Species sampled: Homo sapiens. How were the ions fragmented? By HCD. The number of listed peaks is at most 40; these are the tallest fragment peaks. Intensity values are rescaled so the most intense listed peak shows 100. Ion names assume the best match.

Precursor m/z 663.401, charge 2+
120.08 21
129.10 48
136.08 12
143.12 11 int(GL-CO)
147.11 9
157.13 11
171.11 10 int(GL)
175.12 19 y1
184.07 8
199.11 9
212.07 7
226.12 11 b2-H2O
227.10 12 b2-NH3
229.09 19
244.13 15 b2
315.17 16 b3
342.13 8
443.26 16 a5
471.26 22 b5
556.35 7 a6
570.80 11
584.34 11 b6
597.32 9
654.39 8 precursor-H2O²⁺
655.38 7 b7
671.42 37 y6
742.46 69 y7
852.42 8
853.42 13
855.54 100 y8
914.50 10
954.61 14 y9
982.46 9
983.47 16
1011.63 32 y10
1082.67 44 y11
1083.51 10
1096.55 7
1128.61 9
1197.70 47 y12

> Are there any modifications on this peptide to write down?
No.

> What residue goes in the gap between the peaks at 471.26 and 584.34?
The two peaks differ by 113.08; this matches leucine or isoleucine (L/I), residue mass 113.08.

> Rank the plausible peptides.
KDAGVIAGLNVLR (very high, 99%)

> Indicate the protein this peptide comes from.
Heat shock 70 kDa protein 1-like (HSPA1L, P34931), residues 161 to 173 (shared; other genes: 2).

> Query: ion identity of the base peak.
The peak at m/z 855.54 comes from y8, that is, the last 8 residues (IAGLNVLR), charge 1+.